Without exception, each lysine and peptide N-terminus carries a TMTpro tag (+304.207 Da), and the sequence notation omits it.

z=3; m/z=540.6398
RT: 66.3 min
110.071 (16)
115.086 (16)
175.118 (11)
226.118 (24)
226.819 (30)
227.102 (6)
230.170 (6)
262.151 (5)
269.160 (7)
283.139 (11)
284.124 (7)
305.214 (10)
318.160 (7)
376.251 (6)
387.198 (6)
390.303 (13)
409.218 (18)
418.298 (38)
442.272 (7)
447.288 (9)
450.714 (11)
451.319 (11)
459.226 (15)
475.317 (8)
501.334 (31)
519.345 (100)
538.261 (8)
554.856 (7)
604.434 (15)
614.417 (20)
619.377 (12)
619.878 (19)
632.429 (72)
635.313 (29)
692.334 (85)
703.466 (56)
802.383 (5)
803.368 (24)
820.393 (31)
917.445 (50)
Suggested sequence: ITIAPQGPEFSR
Confidence in the match: 0.99
Close rivals: n/a
Chemical formula: C67[13C]7H119N17[15N]2O21
Theoretical neutral mass: 1618.9003 Da
Share of listed intensity explained: 82%
Bond coverage: 11 of 11
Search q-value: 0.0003
Precursor neutral mass: 1618.898 Da
Labelled peaks: {"b2": 519.345, "y6": 692.334, "b3": 632.429, "b4": 703.466, "y8": 917.445, "b1": 418.298, "b2-H2O": 501.334, "y7": 820.393, "y5": 635.313, "internal PQ": 226.118, "y7-NH3": 803.368, "b3-H2O": 614.417, "y3": 409.218, "a3": 604.434, "y8 2+": 459.226, "a1": 390.303, "internal PQG": 283.139, "y1": 175.118, "y8-NH3 2+": 450.714, "tag ion": 305.214, "y4": 538.261, "y5 2+": 318.160, "internal GPE": 284.124, "internal PE": 227.102, "y7-H2O": 802.383, "y2": 262.151}

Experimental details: Peptides were produced with trypsin as the protease. The measurements were made on Orbitrap Fusion Lumos.